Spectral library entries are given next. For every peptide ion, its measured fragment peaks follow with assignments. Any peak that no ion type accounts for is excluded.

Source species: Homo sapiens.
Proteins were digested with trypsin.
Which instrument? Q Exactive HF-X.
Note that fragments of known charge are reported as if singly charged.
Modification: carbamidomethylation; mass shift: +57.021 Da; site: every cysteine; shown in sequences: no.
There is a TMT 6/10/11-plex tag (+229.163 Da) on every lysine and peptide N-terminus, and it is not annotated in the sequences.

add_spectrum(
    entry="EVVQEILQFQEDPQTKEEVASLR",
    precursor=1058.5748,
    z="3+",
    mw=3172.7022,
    msms=[(101.071, 2, "imm(Q)"), (120.081, 2, "imm(F)"), (158.092, 1, "y1-NH3"), (175.119, 11, "y1"), (230.170, 9, "cleaved tag"), (242.150, 1, "int. LQ"), (258.108, 2, "int. QE"), (276.134, 1, "int. QF"), (331.217, 3, "a1"), (359.212, 9, "b1"), (375.234, 2, "y3"), (430.286, 2, "a2"), (446.272, 3, "y4"), (458.281, 9, "b2"), (529.355, 1, "a3"), (545.340, 4, "y5"), (557.350, 9, "b3"), (674.383, 3, "y6"), (685.408, 7, "b4"), (786.457, 2, "a5"), (803.425, 1, "y7"), (814.451, 23, "b5"), (899.545, 1, "a6"), (927.535, 16, "b6"), (1040.619, 10, "b7"), (1160.684, 2, "y8"), (1168.678, 7, "b8"), (1261.731, 3, "y9"), (1315.748, 2, "b9"), (1468.827, 4, "y11-H2O"), (1486.842, 100, "y11"), (1601.867, 4, "y12"), (1670.848, 1, "b12-NH3"), (1687.871, 7, "b12"), (1730.909, 3, "y13"), (1858.970, 1, "y14"), (2006.042, 4, "y15"), (2134.092, 2, "y16"), (2247.180, 4, "y17"), (2360.258, 2, "y18"), (2489.305, 1, "y19"), (2617.367, 2, "y20"), (2815.501, 1, "y22"), (3173.710, 42, "parent")]
)
Conf.: confident

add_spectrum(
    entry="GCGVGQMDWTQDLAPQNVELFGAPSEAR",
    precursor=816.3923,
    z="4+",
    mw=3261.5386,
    msms=[(101.071, 38, "imm(Q)"), (104.053, 100, "imm(M)"), (120.081, 44, "imm(F)"), (159.092, 73, "imm(W)"), (175.119, 53, "y1"), (226.119, 43, "int. GAP"), (230.170, 89, "cleaved tag"), (246.156, 30, "y2"), (340.162, 48, "int. PQN"), (345.140, 24, "int. TQD"), (357.175, 12, "int. QDL"), (375.133, 14, "int. QMD"), (439.230, 26, "int. PQNV"), (504.244, 18, "b3"), (542.257, 12, "y5-NH3"), (559.284, 58, "y5"), (568.273, 16, "int. PQNVE"), (575.318, 16, "a4"), (603.313, 56, "b4"), (630.319, 15, "y6"), (660.334, 14, "b5"), (687.342, 85, "y7"), (788.392, 51, "b6"), (834.410, 61, "y8"), (919.433, 25, "b7"), (947.494, 40, "y9"), (1034.459, 91, "b8"), (1076.537, 46, "y10"), (1175.605, 11, "y11"), (1220.540, 26, "b9"), (1289.645, 10, "y12"), (1514.760, 20, "y14"), (1546.659, 13, "b12-H2O")]
)
Conf.: confident

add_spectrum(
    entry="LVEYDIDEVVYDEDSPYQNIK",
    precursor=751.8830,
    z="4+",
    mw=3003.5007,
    msms=[(101.071, 7, "imm(Q)"), (102.055, 15, "imm(E)"), (136.076, 48, "imm(Y)"), (185.092, 4, "int. SP"), (201.123, 12, "int. VE-CO"), (217.082, 5, "int. DE-CO"), (229.118, 14, "int. VE"), (230.170, 66, "cleaved tag"), (233.128, 11, "int. PY-CO"), (245.077, 27, "int. DE"), (261.124, 7, "int. PY"), (279.098, 16, "int. YD"), (343.254, 15, "b1"), (344.145, 8, "int. DID"), (360.103, 4, "int. DED"), (376.275, 100, "y1"), (389.181, 10, "int. PYQ"), (408.140, 5, "int. EYD"), (442.323, 14, "b2"), (489.360, 26, "y2"), (503.224, 4, "int. PYQN"), (571.364, 33, "b3"), (603.403, 37, "y3"), (713.450, 6, "y4-H2O"), (714.435, 8, "y4-NH3"), (731.460, 17, "y4"), (734.427, 16, "b4"), (849.456, 80, "b5"), (894.523, 5, "y5"), (962.539, 19, "b6"), (974.551, 8, "y6-NH3"), (991.577, 32, "y6"), (1049.575, 6, "a7"), (1077.564, 34, "b7"), (1206.608, 39, "b8"), (1305.674, 10, "b9")]
)
Conf.: confident

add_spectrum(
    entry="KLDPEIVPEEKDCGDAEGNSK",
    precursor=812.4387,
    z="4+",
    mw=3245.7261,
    msms=[(227.103, 4, "int. PE"), (230.170, 9, "cleaved tag"), (340.186, 3, "int. PEI"), (376.275, 3, "y1"), (463.308, 2, "y2"), (587.428, 2, "b1"), (634.372, 4, "y4"), (763.414, 1, "y5"), (815.539, 100, "b3"), (828.431, 2, "int. PEEKD"), (834.452, 6, "y6"), (1013.639, 4, "a5"), (1041.635, 25, "b5"), (1126.723, 5, "a6"), (1154.718, 20, "b6"), (1166.529, 3, "y9"), (1253.786, 11, "b7"), (1638.815, 2, "y11"), (1767.854, 2, "y12"), (1975.936, 2, "y14-H2O"), (1993.953, 37, "y14"), (2093.021, 5, "y15"), (2189.072, 1, "y16-NH3"), (2206.106, 2, "y16"), (2432.200, 19, "y18")]
)
Conf.: confident

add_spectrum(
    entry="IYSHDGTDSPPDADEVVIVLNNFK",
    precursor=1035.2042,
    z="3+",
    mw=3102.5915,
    msms=[(102.055, 2, "imm(E)"), (110.071, 5, "imm(H)"), (120.081, 3, "imm(F)"), (136.076, 4, "imm(Y)"), (185.092, 3, "int. SP"), (185.165, 4, "int. VI-CO"), (213.087, 3, "int. PD"), (213.160, 5, "int. VI"), (229.118, 2, "int. EV"), (230.170, 36, "cleaved tag"), (245.077, 3, "int. DE"), (284.124, 2, "int. PDA"), (310.139, 10, "int. PPD"), (312.228, 2, "int. VVI"), (315.259, 3, "a1"), (343.254, 7, "b1"), (344.145, 2, "int. DEV"), (376.275, 25, "y1"), (381.177, 5, "int. PPDA"), (397.172, 2, "int. DSPP"), (399.150, 5, "int. PDAD"), (496.203, 20, "int. PPDAD"), (506.317, 6, "b2"), (523.344, 19, "y2"), (528.194, 3, "int. PDADE"), (550.764, 3, "b8-H2O++"), (593.350, 7, "b3"), (625.247, 21, "int. PPDADE"), (637.388, 18, "y3"), (730.408, 6, "b4"), (734.405, 5, "y4-NH3"), (751.430, 45, "y4"), (845.436, 28, "b5"), (847.489, 3, "y5-NH3"), (864.515, 47, "y5"), (902.461, 5, "b6"), (946.556, 5, "y6-NH3"), (963.583, 39, "y6"), (985.494, 4, "b7-H2O"), (1003.505, 6, "b7"), (1059.639, 5, "y7-NH3"), (1076.666, 25, "y7"), (1118.532, 51, "b8"), (1175.735, 16, "y8"), (1177.567, 8, "a9"), (1187.553, 51, "b9-H2O"), (1205.564, 51, "b9"), (1284.605, 17, "b10-H2O"), (1302.616, 18, "b10"), (1496.684, 6, "b12-H2O"), (1514.696, 34, "b12"), (1585.734, 14, "b13"), (1682.751, 14, "b14-H2O"), (1700.760, 54, "b14"), (1801.811, 12, "a15"), (1811.792, 17, "b15-H2O"), (1829.802, 100, "b15"), (1900.876, 6, "a16"), (1910.857, 6, "b16-H2O"), (1928.870, 42, "b16"), (2027.941, 14, "b17")]
)
Conf.: confident